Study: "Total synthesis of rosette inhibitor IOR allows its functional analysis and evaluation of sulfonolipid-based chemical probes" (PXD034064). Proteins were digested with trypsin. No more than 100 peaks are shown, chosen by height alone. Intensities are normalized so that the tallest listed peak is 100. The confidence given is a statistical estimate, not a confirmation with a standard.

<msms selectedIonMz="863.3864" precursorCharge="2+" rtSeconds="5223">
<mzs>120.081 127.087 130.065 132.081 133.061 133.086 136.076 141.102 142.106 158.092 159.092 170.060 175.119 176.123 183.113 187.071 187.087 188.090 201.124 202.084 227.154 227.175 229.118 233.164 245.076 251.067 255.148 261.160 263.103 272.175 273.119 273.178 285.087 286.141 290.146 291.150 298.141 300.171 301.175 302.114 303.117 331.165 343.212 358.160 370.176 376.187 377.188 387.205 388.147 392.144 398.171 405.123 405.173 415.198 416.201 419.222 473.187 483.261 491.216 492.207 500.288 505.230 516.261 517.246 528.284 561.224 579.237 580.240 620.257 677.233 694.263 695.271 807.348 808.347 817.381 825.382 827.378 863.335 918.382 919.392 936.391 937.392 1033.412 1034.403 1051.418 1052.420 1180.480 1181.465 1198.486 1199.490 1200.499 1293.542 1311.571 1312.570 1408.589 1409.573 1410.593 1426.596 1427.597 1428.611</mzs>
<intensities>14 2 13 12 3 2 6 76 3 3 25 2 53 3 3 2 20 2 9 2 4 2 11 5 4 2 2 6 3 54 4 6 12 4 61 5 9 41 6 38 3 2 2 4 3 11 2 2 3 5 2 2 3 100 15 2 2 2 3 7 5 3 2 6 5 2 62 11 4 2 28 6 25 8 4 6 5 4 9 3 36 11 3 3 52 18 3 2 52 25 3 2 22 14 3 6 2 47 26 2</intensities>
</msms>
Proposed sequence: LWDLFDEIDSSDDR (confidence 0.99)
Mods: none | Formula: C75H108N18O29 | Cleavages seen: 12 of 13 | Protein's organism: Salpingoeca rosetta | Observed mass: 1724.758 Da | Order not fixed by the main ion series: L1-W2
Interpreted peaks: 120.08 Imm-F, 158.09 y1-NH3, 159.09 Imm-W, 175.12 y1, 176.12 y1 iso1, 201.12 internal DL-CO, 229.12 internal DL, 233.16 internal LF-CO, 245.08 internal DE, 261.16 internal LF, 263.10 internal FD, 272.18 a2, 273.12 y2-NH3, 273.18 a2 iso1, 290.15 y2, 291.15 y2 iso1, 300.17 b2, 301.18 b2 iso1, 302.11 internal WD, 303.12 internal WD iso1, 358.16 internal DEI, 376.19 internal DLF, 377.19 internal DLF iso1, 387.21 a3, 388.15 y3-NH3, 392.14 internal FDE, 405.12 internal DSSD, 405.17 y3, 415.20 b3, 416.20 b3 iso1, 473.19 internal DEID, 491.22 internal DLFD, 492.21 y4, 500.29 a4, 505.23 internal LFDE, 528.28 b4, 561.22 y5-H2O, 579.24 y5, 580.24 y5 iso1, 677.23 y6-NH3, 694.26 y6, 695.27 y6 iso1, 807.35 y7, 808.35 y7 iso1, 918.38 y8-H2O, 919.39 y8-H2O iso1, 936.39 y8, 937.39 y8 iso1, 1033.41 y9-H2O, 1051.42 y9, 1052.42 y9 iso1, 1180.48 y10-H2O, 1181.47 y10-NH3, 1198.49 y10, 1199.49 y10 iso1, 1200.50 y10 iso2, 1311.57 y11, 1312.57 y11 iso1, 1408.59 y12-H2O, 1409.57 y12-NH3, 1426.60 y12, 1427.60 y12 iso1, 1428.61 y12 iso2